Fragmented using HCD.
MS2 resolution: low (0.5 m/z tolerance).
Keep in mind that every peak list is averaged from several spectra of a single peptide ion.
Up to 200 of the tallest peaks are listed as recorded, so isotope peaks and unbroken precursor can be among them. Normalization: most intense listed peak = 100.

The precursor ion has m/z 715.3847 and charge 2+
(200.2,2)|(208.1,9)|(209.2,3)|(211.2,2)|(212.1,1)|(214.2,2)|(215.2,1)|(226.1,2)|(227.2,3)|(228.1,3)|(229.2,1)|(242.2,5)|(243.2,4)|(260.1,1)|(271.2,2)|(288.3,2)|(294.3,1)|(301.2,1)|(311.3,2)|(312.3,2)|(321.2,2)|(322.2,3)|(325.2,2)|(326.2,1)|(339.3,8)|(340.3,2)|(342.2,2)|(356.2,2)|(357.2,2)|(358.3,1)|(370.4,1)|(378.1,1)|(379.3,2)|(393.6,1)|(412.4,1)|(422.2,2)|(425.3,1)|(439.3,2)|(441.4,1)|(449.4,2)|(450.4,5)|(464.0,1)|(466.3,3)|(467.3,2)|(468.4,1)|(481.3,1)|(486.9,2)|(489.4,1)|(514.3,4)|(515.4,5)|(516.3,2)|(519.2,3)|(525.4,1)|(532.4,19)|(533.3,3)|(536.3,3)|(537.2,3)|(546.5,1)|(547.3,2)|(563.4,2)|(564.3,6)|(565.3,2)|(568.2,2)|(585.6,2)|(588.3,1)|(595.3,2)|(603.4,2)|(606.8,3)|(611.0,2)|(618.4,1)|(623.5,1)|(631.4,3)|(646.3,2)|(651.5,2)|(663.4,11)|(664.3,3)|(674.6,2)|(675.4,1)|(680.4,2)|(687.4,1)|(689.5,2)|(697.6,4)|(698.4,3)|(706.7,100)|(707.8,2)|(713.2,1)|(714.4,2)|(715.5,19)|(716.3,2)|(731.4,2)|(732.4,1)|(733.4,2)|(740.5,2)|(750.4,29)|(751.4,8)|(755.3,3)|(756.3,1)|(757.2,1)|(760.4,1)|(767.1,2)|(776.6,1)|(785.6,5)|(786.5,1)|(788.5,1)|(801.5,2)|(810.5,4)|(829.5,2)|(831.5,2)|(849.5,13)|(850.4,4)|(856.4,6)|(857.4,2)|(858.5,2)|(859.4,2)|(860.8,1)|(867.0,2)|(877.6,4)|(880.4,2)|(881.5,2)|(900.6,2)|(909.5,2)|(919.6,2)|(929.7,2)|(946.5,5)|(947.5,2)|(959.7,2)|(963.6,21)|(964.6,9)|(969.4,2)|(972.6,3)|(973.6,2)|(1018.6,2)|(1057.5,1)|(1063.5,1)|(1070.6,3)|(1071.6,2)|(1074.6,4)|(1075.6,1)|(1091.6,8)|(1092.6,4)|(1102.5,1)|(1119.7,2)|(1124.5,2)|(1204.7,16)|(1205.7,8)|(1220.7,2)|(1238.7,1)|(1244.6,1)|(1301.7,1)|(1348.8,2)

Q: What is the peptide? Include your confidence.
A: QPLQNVSMPFLR
How sure: 99%

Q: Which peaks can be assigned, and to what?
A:
mz,ion
288.3,y2
532.4,y4
663.4,y5
750.4,y6
849.5,y7
963.6,y8
1091.6,y9
1204.7,y10
651.5,y11++
226.1,b2
339.3,b3
514.3,y4-H2O
515.4,y4-NH3
946.5,y8-NH3
1074.6,y9-NH3
208.1,b2-H2O
321.2,b3-H2O
322.2,b3-NH3
449.4,b4-H2O
450.4,b4-NH3
563.4,b5-H2O
564.3,b5-NH3
880.4,b8-H2O
706.7,precursor-H2O++
516.3,y4-NH3 isotope
533.3,y4 isotope
565.3,b5-NH3 isotope
664.3,y5 isotope
751.4,y6 isotope
850.4,y7 isotope
947.5,y8-NH3 isotope
964.6,y8 isotope
1075.6,y9-NH3 isotope
1092.6,y9 isotope
1205.7,y10 isotope

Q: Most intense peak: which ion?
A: Identity of m/z 706.7: precursor-H2O++ - the whole peptide after loss of water.

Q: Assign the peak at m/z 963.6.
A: For m/z 963.6, the assignment is y8: the last 8 residues (NVSMPFLR), charge 1+.

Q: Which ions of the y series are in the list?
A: y2, y4, y5, y6, y7, y8, y9, y10 and y11.